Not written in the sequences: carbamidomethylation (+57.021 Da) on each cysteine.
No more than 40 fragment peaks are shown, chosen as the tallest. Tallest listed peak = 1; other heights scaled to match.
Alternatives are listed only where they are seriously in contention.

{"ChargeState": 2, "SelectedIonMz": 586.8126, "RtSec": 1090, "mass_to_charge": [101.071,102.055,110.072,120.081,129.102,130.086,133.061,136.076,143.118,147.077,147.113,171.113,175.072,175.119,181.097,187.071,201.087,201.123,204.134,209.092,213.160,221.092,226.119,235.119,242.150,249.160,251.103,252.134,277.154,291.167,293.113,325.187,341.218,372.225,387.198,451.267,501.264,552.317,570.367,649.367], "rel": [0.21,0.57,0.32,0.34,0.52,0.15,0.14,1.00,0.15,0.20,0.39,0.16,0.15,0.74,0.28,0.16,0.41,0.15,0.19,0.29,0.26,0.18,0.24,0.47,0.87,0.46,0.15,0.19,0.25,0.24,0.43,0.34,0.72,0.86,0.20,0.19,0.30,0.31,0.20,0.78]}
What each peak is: 147.11 = y1, 372.23 = y3, 175.07 = b2, 129.10 = y1-H2O, 130.09 = y1-NH3, 147.08 = a2, 101.07 = imm(Q), 102.06 = imm(E)
Proposed sequence: SSGEEVVIPQK
Probability correct: 0.35
Other candidates: other (0.65)

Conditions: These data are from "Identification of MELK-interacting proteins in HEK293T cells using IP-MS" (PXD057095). The origin of the sample is Homo sapiens. Conditions of this sample: strain: HEK293T; material: cell lysate; extract: anti-FLAG immunoprecipitate, 3×FLAG peptide eluate; time: 48 h after transfection. Cleavage enzyme: trypsin. Data were collected with HCD fragmentation on Q Exactive HF.